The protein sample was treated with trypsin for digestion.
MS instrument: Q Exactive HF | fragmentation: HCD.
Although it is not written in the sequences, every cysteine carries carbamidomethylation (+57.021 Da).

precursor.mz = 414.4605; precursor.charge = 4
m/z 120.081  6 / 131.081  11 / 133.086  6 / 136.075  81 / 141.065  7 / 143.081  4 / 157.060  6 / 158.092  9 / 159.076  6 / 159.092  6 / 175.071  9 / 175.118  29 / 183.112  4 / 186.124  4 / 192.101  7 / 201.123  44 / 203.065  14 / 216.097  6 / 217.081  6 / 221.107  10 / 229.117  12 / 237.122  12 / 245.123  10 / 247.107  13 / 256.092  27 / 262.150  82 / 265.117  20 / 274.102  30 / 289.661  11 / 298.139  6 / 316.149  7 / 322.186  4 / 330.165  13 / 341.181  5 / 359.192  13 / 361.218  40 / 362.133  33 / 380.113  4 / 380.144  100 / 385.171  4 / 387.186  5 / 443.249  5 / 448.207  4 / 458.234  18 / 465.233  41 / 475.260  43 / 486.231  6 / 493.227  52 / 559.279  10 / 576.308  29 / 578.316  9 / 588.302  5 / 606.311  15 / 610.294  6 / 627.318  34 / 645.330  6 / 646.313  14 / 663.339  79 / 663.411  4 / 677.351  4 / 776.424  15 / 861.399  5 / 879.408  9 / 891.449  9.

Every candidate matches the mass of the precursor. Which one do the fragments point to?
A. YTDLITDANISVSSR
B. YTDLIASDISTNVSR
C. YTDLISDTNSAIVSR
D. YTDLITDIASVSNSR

Candidate B: YTDLIASDISTNVSR. Matched b and y ions by option: 6 for A, 14 for B, 7 for C and 6 for D.

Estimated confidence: 0.99
Ions assigned:
175.12  y1
262.15  y2
361.22  y3
475.26  y4
576.31  y5
663.34  y6
776.42  y7
891.45  y8
265.12  b2
380.14  b3
493.23  b4
606.31  b5
677.35  b6
879.41  b8
158.09  y1-NH3
245.12  y2-NH3
458.23  y4-NH3
559.28  y5-NH3
645.33  y6-H2O
646.31  y6-NH3
247.11  b2-H2O
362.13  b3-H2O
588.30  b5-H2O
861.40  b8-H2O
237.12  a2
465.23  a4
578.32  a5
131.08  AS-CO internal
141.07  AS-H2O internal
159.08  AS internal
175.07  SD-CO internal
183.11  IS-H2O internal
201.12  IS internal
203.07  SD internal
216.10  TN internal
217.08  TD internal
229.12  DL internal
256.09  ASD-H2O internal
274.10  ASD internal
298.14  SDI-H2O internal
316.15  SDI internal
330.17  TDL internal
387.19  IASD internal
443.25  TDLI internal
136.08  imm Y